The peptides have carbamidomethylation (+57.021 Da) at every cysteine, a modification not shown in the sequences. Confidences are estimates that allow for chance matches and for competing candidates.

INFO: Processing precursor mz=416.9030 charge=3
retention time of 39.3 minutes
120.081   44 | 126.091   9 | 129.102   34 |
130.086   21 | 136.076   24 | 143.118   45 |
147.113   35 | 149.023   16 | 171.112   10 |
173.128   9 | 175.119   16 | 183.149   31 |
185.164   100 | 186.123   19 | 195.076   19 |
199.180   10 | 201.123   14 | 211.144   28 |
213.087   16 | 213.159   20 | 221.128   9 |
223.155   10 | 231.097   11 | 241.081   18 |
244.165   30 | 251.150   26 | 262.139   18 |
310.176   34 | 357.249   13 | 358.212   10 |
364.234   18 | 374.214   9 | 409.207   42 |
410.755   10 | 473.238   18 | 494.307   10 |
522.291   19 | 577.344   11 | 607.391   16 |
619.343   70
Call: EEGLNVIHLPK
Estimated confidence: confident, 99%
Modifications: none
Intensity explained: 21%
Bond coverage: 6 of 10
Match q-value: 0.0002
Ion assignments: {"129.10": "y1-H2O", "130.09": "y1-NH3", "147.11": "y1", "231.10": "a2", "241.08": "b2-H2O", "244.17": "y2", "357.25": "y3", "410.76": "y7 2+", "494.31": "y4", "607.39": "y5"}

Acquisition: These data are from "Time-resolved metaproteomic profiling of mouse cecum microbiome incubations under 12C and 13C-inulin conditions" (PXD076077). The proteins were cleaved with trypsin. The instrument was Orbitrap Fusion, and the fragmentation method was HCD.